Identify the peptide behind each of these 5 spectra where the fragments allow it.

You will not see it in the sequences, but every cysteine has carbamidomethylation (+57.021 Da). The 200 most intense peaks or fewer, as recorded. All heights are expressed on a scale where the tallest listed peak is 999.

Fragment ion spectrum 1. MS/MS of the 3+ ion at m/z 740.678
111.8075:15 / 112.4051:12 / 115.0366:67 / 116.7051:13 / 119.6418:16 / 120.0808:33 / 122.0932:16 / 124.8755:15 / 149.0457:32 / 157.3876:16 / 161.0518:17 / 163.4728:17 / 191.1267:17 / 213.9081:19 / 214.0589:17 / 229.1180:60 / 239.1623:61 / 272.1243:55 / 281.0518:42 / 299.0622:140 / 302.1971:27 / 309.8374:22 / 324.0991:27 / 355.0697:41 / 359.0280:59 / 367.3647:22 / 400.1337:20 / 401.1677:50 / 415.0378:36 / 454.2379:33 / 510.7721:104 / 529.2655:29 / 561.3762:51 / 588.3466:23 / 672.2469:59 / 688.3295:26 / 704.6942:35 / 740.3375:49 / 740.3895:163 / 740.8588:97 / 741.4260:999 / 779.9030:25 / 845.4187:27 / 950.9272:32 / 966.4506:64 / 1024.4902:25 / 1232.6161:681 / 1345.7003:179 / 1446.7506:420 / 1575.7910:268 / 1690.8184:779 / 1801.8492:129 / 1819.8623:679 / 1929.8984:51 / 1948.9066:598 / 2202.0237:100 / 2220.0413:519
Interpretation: GDVEEDETIPDSEQDIR[Label:13C(6)15N(4)]PR[Label:13C(6)15N(4)] (0.99)
Taxon: Homo sapiens
Assigned peaks: 1690.8184 is y14, 1232.6161 is y10, 1819.8623 is y15, 1948.9066 is y16, 1446.7506 is y12, 1575.7910 is y13, 1345.7003 is y11, 1801.8492 is y15-H2O, 510.7721 is y8^2, 966.4506 is y16-NH3^2, 229.1180 is int VE, 672.2469 is int PDSEQD, 272.1243 is b3, 561.3762 is y4, 401.1677 is b4, 1024.4902 is y17^2

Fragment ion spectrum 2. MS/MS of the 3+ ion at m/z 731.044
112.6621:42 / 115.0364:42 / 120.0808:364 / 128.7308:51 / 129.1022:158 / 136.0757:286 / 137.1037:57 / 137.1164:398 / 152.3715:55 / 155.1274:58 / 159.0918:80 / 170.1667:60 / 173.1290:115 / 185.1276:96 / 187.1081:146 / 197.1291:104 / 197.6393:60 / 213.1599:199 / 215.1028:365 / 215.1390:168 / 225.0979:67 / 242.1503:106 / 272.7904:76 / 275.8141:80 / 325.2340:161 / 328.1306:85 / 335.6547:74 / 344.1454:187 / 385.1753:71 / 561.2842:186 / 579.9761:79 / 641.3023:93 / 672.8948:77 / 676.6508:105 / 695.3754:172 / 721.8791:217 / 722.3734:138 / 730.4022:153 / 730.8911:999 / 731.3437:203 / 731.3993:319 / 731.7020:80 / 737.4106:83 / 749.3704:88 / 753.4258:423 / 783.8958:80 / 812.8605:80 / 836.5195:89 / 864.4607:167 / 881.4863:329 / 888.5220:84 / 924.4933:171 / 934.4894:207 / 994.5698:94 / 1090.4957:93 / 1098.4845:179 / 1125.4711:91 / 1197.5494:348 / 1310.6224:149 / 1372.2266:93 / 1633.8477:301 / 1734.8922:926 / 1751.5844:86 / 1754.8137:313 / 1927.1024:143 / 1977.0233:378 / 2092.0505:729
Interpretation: VDELTCEK[Label:13C(6)15N(2)]DVLQGELEAVK[Label:13C(6)15N(2)] (0.99)
Taxon: Homo sapiens
Assigned peaks: 1734.8922 is y15, 2092.0505 is y18, 753.4258 is y7, 137.1164 is y1-H2O, 1977.0233 is y17, 215.1028 is b2, 1197.5494 is b10, 881.4863 is y8, 1633.8477 is y14, 213.1599 is int VL, 344.1454 is b3, 1098.4845 is b9, 924.4933 is y16^2, 215.1390 is int LT, 864.4607 is y8-NH3, 325.2340 is y3, 187.1081 is a2, 242.1503 is int LQ, 197.1291 is int LT-H2O, 994.5698 is y9, 737.4106 is y13^2, 672.8948 is y12^2, 155.1274 is y1

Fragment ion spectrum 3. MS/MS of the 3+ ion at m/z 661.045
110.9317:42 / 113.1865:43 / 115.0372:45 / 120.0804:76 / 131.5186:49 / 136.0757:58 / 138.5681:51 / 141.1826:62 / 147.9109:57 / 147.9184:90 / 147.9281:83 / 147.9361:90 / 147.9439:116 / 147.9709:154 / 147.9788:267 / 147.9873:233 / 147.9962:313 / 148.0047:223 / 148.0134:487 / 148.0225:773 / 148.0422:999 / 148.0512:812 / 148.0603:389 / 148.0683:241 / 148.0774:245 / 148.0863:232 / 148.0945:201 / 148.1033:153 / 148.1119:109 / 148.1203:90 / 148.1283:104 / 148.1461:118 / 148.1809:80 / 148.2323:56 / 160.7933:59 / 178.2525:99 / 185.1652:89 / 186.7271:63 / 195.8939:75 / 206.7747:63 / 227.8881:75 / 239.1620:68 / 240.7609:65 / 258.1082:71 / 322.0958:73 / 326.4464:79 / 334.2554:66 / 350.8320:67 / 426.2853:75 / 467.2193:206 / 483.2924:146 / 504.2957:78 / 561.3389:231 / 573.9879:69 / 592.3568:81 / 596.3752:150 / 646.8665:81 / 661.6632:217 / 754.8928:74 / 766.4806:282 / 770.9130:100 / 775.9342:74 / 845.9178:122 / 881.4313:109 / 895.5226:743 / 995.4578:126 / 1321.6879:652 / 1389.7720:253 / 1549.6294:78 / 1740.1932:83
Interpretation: VLK[Label:13C(6)15N(2)]DQPPNSVEGLLNALR[Label:13C(6)15N(4)] (0.80)
Assigned peaks: 895.5226 is y8, 766.4806 is y7, 1389.7720 is y13, 596.3752 is y5, 483.2924 is y4, 185.1652 is a2, 592.3568 is b5, 646.8665 is y12^2

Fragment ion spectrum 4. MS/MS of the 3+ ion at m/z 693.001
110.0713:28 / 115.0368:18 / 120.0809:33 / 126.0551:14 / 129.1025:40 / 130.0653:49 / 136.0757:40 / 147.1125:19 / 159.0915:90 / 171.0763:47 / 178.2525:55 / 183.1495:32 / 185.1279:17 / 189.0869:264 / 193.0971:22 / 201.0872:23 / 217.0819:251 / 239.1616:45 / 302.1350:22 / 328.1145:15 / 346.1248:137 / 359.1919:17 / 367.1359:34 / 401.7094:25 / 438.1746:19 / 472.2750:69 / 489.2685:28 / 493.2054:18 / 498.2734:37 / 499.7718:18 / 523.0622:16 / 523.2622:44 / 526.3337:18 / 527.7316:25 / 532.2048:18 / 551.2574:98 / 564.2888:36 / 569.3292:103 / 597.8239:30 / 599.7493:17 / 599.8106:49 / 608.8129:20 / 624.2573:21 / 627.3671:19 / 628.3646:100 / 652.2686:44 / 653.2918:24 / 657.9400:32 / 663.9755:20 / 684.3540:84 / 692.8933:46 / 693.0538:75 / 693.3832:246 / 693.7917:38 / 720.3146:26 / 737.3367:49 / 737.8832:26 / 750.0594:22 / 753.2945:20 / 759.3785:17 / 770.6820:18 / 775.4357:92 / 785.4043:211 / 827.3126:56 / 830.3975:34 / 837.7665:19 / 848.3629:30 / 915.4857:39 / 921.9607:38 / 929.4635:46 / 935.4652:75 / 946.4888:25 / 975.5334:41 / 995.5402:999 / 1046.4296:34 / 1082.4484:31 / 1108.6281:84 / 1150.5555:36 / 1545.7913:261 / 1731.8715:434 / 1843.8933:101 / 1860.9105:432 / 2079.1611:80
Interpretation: SEEWADNHLPLTDAELAR[Label:13C(6)15N(4)] (0.99)
Taxon: Homo sapiens
Assigned peaks: 995.5402 is y9, 1731.8715 is y15, 1860.9105 is y16, 189.0869 is a2, 1545.7913 is y14, 217.0819 is b2, 785.4043 is y7, 346.1248 is b3, 569.3292 is y5, 1843.8933 is y16-NH3, 159.0915 is imm(W), 684.3540 is y6, 1108.6281 is y10, 921.9607 is y16-H2O^2, 498.2734 is y9^2, 367.1359 is int DNH, 1082.4484 is b9, 110.0713 is imm(H), 489.2685 is y9-H2O^2, 737.8832 is y13^2, 201.0872 is int AE, 438.1746 is int ADNH, 532.2048 is b4, 185.1279 is y1, 328.1145 is b3-H2O

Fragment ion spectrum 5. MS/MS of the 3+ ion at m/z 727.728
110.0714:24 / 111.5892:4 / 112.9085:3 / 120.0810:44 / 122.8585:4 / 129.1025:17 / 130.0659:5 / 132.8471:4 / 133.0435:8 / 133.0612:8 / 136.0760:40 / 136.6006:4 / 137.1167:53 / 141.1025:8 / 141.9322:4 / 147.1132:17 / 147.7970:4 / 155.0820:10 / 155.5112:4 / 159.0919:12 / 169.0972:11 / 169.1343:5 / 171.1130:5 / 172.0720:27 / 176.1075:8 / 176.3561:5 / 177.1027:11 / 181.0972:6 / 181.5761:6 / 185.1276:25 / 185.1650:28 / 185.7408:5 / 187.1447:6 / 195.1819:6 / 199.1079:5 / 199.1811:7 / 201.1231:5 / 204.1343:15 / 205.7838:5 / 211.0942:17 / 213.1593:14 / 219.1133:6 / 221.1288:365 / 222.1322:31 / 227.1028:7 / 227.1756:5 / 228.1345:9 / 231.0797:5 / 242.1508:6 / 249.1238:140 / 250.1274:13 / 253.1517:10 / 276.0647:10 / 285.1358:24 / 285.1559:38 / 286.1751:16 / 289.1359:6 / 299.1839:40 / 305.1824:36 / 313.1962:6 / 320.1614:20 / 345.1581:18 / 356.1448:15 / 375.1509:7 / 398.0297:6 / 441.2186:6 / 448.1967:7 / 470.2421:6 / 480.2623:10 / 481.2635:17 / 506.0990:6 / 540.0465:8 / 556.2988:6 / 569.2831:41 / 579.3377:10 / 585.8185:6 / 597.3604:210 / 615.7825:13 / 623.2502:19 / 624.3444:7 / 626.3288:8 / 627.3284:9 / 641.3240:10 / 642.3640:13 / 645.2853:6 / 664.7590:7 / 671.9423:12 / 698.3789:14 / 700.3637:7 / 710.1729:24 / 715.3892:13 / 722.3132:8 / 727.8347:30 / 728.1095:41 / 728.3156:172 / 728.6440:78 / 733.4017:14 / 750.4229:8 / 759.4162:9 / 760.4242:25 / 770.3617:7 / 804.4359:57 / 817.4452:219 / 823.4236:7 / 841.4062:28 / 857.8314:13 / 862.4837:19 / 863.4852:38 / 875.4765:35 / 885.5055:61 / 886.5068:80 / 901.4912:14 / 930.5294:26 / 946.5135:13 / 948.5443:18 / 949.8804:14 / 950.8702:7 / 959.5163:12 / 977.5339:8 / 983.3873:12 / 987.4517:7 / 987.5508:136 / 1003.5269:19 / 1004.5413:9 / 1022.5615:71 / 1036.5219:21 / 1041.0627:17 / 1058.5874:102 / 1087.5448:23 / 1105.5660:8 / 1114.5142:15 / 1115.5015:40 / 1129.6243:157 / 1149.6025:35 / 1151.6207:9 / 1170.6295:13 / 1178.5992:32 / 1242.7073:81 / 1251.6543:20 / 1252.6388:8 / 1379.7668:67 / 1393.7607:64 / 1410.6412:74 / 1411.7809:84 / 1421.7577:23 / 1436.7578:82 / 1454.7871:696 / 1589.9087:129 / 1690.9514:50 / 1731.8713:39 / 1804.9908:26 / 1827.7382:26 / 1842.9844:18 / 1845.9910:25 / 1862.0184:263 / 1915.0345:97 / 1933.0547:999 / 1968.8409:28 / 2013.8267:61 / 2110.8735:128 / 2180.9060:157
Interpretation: TFAGNTPLHLAAGLGYPTLTR[Label:13C(6)15N(4)] (0.99)
Taxon: Homo sapiens
Assigned peaks: 1933.0547 is y19, 221.1288 is a2, 1862.0184 is y18, 817.4452 is y7, 597.3604 is y5, 1129.6243 is y11, 249.1238 is b2, 987.5508 is y9, 1589.9087 is y15, 1058.5874 is y10, 1915.0345 is y19-H2O, 1242.7073 is y12, 1379.7668 is y13, 1393.7607 is a15, 1690.9514 is y16, 120.0810 is imm(F), 136.0760 is imm(Y), 299.1839 is y5^2, 222.1322 is a2+i, 172.0720 is int GN, 1804.9908 is y17, 930.5294 is y8, 185.1276 is y1, 760.4242 is y6, 110.0714 is imm(H), 1421.7577 is b15, 1251.6543 is b13, 320.1614 is b3, 286.1751 is y2, 250.1274 is b2+i, 228.1345 is int GLG, 626.3288 is b13^2, 470.2421 is b9^2, 242.1508 is int AGL, 219.1133 is int FA, 181.0972 is int TP-H2O, 171.1130 is int GL, 199.1079 is int TP

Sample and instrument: Species: Homo sapiens. Proteolysis: trypsin. The measurements were made on Orbitrap Fusion Lumos. Note that fragments of known charge are reported as if singly charged.